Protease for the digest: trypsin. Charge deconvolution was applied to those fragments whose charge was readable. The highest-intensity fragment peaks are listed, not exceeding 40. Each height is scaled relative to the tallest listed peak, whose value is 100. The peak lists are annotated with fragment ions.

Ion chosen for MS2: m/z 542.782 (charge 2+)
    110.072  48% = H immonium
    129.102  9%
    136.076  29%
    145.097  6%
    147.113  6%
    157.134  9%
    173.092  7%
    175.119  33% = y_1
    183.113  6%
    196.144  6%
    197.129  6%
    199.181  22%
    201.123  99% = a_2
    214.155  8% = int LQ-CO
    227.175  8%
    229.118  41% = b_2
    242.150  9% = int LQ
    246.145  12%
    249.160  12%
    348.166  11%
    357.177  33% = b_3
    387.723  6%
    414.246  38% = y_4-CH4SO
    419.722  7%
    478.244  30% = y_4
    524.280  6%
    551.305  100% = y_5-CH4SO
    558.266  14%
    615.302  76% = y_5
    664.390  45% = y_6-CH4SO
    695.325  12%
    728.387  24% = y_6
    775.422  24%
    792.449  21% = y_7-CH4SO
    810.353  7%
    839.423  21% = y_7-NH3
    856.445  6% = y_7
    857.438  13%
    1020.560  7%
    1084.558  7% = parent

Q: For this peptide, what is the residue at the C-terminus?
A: R (arginine).

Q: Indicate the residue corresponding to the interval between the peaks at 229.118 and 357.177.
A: Gap 128.059: glutamine (Q), residue mass 128.059.

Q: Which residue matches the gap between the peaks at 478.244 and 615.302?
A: The gap comes to 137.058. The residue that fits is histidine (H), residue mass 137.059.

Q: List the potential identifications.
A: DLQIHGM[Oxidation]VR
Probability correct: 0.99
Other contenders: nothing close